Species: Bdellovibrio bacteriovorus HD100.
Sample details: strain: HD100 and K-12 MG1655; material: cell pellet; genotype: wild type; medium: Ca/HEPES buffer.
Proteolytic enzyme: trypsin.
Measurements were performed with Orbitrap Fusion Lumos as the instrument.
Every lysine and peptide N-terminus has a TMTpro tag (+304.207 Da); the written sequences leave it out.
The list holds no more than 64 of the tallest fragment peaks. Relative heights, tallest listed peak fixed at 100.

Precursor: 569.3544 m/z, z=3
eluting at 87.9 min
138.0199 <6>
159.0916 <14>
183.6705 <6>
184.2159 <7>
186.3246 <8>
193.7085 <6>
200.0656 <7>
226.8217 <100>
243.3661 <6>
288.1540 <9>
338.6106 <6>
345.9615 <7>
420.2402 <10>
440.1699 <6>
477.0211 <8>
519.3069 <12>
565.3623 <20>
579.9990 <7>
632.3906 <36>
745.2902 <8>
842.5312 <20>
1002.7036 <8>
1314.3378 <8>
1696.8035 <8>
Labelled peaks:
- y2 +NK, 565.3623
- b1 +D, 420.2402
- b2 +V, 519.3069
- b3 +L, 632.3906
- b5 +PL, 842.5312
- W immonium, 159.0916
Top candidate: DVLPLWLNK
Conf.: high, 99%
Elemental formula: C69[13C]14H134N14[15N]4O19; Calculated monoisotopic mass: 1705.0424 Da; Precursor mass error: -0.6 ppm; Matched intensity: 33%; Taxon: Bdellovibrio bacteriovorus; Neutral mass: 1705.041 Da